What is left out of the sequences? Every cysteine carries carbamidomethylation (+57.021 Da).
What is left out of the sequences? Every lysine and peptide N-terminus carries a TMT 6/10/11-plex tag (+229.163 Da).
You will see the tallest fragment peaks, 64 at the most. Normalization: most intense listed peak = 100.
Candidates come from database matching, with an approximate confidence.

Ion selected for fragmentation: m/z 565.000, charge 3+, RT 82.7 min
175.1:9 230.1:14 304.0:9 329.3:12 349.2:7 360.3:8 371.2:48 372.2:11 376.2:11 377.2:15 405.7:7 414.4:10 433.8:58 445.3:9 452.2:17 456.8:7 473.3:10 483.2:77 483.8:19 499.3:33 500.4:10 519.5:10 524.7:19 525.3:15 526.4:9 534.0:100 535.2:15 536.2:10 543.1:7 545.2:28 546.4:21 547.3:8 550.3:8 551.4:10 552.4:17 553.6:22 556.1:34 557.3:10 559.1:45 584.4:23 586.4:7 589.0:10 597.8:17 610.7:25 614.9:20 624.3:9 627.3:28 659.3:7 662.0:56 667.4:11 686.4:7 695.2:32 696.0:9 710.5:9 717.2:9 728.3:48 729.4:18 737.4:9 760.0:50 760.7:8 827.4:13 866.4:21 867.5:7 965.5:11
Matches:
- VPPTLEVTQQPVR [very high]
Modifications: only the fixed ones; Molecular formula: C73[13C]4H130N19[15N]O22; Cleavages seen: 10 of 12; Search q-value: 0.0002
Fragment matches: y1 (175.1); b1 (329.3); y3 (371.2); y3 isotope (372.2); y7²⁺ (414.4); b6²⁺ (433.8); b7²⁺ (483.2); y4 (499.3); y4 isotope (500.4); b8²⁺ (534.0); prec-H2O³⁺ (559.1); b9-H2O²⁺ (589.0); b9²⁺ (597.8); b4 (624.3); y5 (627.3); b10²⁺ (662.0); b11²⁺ (710.5); y6 (728.3); y6 isotope (729.4); b5 (737.4); b12²⁺ (760.0); y7 (827.4); b6 (866.4); b6 isotope (867.5); b7 (965.5)

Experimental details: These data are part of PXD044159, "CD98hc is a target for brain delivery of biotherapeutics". The sample analysed here came from Homo sapiens. Proteins were proteolysed with trypsin. Instrument: Orbitrap Fusion, CID. Low-resolution MS/MS; allow 0.5 m/z on fragment masses.